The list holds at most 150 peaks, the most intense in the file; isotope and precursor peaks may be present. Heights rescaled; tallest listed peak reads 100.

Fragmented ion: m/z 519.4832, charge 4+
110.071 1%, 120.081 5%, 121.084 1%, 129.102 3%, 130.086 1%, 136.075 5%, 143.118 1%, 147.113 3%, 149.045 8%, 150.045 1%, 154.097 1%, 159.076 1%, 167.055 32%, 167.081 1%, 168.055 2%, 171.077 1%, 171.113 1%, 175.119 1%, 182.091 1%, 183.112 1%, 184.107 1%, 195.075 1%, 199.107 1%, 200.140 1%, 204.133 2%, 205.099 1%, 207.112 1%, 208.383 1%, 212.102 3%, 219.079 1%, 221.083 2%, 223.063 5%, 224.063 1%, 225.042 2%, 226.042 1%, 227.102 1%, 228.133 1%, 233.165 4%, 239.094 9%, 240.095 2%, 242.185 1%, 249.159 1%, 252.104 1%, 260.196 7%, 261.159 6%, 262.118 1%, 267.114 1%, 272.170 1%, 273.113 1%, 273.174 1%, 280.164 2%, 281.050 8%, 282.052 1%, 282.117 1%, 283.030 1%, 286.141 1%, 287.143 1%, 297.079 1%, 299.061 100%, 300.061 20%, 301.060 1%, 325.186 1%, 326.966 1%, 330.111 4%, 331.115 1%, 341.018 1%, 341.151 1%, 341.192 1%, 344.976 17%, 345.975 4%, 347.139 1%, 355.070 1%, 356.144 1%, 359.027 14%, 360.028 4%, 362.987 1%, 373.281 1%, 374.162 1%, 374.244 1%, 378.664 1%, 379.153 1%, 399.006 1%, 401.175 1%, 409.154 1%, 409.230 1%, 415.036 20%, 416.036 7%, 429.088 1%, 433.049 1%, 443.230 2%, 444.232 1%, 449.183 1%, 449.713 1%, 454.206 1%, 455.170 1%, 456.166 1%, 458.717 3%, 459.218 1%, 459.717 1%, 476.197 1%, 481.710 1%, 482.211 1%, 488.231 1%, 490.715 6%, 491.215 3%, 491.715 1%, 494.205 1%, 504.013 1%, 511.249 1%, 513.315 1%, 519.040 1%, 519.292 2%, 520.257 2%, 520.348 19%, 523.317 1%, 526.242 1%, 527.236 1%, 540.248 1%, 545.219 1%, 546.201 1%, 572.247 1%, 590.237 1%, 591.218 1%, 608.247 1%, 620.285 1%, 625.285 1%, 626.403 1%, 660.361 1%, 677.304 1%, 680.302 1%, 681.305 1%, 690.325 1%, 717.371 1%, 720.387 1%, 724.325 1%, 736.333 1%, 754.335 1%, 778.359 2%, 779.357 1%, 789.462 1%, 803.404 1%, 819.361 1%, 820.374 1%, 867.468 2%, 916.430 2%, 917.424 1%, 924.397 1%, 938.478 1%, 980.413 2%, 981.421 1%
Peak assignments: 110.071: immonium H, 120.081: immonium F, 121.084: immonium F isotope, 129.102: y1-H2O, 130.086: y1-NH3, 136.075: immonium Y, 147.113: y1, 182.091: b2-H2O, 204.133: y2, 330.111: b3-NH3, 331.115: b3-NH3 isotope, 341.192: y3, 347.139: b3, 458.717: y8-CH4SO^2+, 459.218: y8-CH4SO^2+ isotope, 459.717: y8-CH4SO^2+ 2nd isotope, 476.197: b4-H2O, 481.710: y8-H2O^2+, 482.211: y8-H2O^2+ isotope, 488.231: y4, 490.715: y8^2+, 491.215: y8^2+ isotope, 491.715: y8^2+ 2nd isotope, 494.205: b4, 540.248: y9-CH4SO^2+, 572.247: y9^2+, 590.237: b5-H2O, 591.218: b5-NH3, 608.247: b5, 625.285: y5, 690.325: y6-CH4SO, 916.430: y8-CH4SO, 980.413: y8, 981.421: y8 isotope
Best candidate: QAM[Oxidation]FNPNLYPEEHM[Oxidation]HGK - 90%
Mods: oxidation on M3 and oxidation on M14; Matched intensity: 14%; Backbone bonds with an ion: 10 of 16; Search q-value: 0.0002; Measured neutral mass: 2073.904 Da; Order not shown by the fragments: Q1-M3, P6-L8, P10-E12

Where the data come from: Proteins were subjected to digestion with trypsin. Note that the data were acquired on Q Exactive with HCD fragmentation.